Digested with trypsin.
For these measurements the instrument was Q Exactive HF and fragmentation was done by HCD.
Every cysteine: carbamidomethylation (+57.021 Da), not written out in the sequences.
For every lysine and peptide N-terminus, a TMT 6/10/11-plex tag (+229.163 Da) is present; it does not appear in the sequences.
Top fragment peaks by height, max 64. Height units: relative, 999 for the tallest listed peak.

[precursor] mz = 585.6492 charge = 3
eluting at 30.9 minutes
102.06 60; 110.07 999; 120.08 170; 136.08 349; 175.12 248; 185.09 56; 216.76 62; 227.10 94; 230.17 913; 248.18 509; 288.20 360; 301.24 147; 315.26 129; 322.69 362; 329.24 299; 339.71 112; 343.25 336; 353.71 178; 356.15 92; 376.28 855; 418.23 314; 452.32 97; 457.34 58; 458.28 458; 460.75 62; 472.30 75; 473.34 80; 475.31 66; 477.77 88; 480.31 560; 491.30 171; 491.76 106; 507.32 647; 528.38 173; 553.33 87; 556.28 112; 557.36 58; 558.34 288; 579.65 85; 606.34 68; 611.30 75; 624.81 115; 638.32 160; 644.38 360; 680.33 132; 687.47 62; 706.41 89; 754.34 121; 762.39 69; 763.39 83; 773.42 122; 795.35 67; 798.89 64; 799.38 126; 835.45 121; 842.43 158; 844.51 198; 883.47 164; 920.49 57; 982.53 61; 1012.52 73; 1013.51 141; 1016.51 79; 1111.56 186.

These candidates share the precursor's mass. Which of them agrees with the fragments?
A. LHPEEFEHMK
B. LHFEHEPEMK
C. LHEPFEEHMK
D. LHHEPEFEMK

Answer: A

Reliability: confident
Annotation:
102.06,Imm-E
110.07,Imm-H
120.08,Imm-F
227.10,int(PE)
230.17,whole tag
315.26,a1
322.69,y3(2+)
343.25,b1
353.71,b4(2+)
356.15,int(PEE)
376.28,y1
418.23,b5(2+)
452.32,a2
460.75,y5(2+)
480.31,b2
491.76,b6(2+)
507.32,y2
556.28,b7(2+)
579.65,parent-H2O(3+)
624.81,b8(2+)
638.32,y8(2+)
644.38,y3
706.41,b4
773.42,y4
835.45,b5
920.49,y5
982.53,b6
1111.56,b7